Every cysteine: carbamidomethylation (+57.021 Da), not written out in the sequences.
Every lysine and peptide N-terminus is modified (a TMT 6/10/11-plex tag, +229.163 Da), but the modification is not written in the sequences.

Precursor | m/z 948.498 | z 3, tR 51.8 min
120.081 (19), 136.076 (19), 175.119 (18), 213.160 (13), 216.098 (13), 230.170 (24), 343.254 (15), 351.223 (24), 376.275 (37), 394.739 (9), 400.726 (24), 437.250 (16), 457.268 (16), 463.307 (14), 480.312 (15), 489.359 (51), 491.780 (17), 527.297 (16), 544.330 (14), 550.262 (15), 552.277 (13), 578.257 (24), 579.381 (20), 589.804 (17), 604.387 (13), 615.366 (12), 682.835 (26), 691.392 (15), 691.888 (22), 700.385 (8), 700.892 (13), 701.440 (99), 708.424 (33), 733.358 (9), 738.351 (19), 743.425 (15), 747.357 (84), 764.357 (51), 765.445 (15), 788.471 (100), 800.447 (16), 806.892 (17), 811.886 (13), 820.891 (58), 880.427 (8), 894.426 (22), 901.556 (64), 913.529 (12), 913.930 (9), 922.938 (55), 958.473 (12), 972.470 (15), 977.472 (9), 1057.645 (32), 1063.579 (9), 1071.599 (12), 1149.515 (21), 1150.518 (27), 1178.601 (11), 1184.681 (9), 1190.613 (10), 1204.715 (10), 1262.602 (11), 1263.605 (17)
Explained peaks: 788.471 y5, 701.440 y4, 901.556 y6, 489.359 y2, 376.275 y1, 708.424 b4, 1057.645 y8, 351.223 y4^2, 230.170 intact tag, 579.381 b3, 120.081 imm(F), 738.351 b13-NH3^2, 343.254 b1, 765.445 b5, 480.312 b2, 811.886 b14-NH3^2, 213.160 VI internal, 604.387 y3, 1204.715 y9, 394.739 y5^2, 1063.579 b9, 913.930 b16-NH3^2
Assignment: LHVEGPGSGNGEEFFGVISPDLK (prob. 0.90)
PTMs: only the fixed ones | Formula: C123[13C]8H201N29[15N]2O39 | Calculated mass: 2842.4907 Da | Share of listed intensity explained: 44% | Bond coverage: 14 of 22 | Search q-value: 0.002 | Measured neutral mass: 2842.472 Da | Order taken from the database: P6-G9, N10-F14, G16-V17

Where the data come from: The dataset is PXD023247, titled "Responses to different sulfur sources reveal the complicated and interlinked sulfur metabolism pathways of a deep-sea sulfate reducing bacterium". Source organism: Oceanidesulfovibrio marinus. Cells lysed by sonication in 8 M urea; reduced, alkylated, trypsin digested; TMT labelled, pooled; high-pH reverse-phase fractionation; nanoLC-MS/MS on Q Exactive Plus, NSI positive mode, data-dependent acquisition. Recorded for this sample: run type: fraction series; strain: CS1; material: cells. Cleaved with trypsin. The instrument was Q Exactive Plus, and the fragmentation method was HCD.